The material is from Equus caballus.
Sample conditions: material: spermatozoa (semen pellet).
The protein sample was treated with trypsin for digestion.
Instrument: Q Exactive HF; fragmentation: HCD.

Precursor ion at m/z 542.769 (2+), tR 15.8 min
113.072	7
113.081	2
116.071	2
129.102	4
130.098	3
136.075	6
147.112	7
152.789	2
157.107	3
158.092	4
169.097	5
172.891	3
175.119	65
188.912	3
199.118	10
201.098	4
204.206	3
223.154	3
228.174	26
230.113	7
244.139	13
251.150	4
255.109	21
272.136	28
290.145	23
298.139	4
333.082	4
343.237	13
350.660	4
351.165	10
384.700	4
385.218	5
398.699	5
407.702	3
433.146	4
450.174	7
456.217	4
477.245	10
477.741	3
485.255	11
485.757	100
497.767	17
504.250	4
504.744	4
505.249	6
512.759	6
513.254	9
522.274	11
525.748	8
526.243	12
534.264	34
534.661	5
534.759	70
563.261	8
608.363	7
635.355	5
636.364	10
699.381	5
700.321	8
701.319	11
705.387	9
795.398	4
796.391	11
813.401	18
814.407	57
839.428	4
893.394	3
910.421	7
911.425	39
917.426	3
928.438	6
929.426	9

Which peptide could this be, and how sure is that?
DRLHLC[Carbamidomethyl]N[Deamidated]R
Assignment confidence: secure

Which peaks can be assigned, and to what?
y1 = 175.119, y2 = 290.145, y3 = 450.174, y4 = 563.261, y5 = 700.321, y5^2 = 350.660, y6 = 813.401, y7^2 = 485.255, b2 = 272.136, b3 = 385.218, b4 = 522.274, b5 = 635.355, b6 = 795.398, b7 = 910.421, y1-H2O = 157.107, y1-NH3 = 158.092, y3-NH3 = 433.146, y6-NH3 = 796.391, y6-NH3^2 = 398.699, b2-NH3 = 255.109, b4-NH3 = 505.249, b7-NH3 = 893.394, a2 = 244.139, p-NH3^2 = 534.264

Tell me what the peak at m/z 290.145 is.
You are looking at y2 at m/z 290.145, which corresponds to the last 2 residues (NR), charge 1+.